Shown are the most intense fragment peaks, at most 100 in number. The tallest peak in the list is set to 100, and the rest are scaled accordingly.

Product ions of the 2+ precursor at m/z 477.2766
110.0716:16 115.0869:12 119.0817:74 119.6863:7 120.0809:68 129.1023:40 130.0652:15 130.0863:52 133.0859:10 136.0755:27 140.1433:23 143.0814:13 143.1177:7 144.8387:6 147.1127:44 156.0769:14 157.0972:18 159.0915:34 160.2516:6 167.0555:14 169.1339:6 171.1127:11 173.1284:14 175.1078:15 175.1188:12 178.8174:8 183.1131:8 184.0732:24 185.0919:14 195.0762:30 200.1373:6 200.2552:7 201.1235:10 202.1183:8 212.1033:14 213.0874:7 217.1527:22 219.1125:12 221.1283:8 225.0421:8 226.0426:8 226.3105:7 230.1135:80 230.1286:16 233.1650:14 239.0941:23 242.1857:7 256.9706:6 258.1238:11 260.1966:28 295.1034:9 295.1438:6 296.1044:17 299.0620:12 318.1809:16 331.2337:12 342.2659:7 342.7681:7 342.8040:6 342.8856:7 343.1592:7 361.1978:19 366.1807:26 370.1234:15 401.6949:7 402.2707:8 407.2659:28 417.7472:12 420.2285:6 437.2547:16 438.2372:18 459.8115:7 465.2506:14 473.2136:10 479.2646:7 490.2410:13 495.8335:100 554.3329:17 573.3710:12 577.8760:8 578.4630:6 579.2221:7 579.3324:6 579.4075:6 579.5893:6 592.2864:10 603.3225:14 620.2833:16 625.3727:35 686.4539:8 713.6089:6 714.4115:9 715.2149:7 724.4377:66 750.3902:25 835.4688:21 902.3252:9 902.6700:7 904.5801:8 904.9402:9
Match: TQVAFFLK
P(correct): 0.99
Calculated monoisotopic mass: 952.5382 Da; From protein: TRAF-like (A0A0F7STK1); Location: 566-573; Species: Phaffia rhodozyma; Observed mass: 952.539 Da; Residues whose order the peaks leave open: T1-Q2
Labelled peaks:
120.0809 imm(F)
129.1023 y1-H2O
130.0863 y1-NH3
147.1127 y1
202.1183 a2
212.1033 b2-H2O
213.0874 b2-NH3
230.1135 b2
242.1857 y2-H2O
260.1966 y2
318.1809 int(VAF)
366.1807 int(AFF)
407.2659 y3
465.2506 int(VAFF)
479.2646 int(AFFL)
554.3329 y4
625.3727 y5
724.4377 y6
835.4688 y7-NH3

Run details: Source species: Phaffia rhodozyma. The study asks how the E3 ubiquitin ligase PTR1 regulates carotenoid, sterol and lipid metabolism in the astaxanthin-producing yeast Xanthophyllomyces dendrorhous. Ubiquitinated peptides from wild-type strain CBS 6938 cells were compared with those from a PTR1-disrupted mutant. Experimental condition: strain: CBS 6938; genotype: wild type; material: cells; time: 12 h culture; extract: K-ε-GG ubiquitin remnant peptide enrichment. Enzyme: trypsin. MS2 spectra: HCD, acquired on Q Exactive HF-X.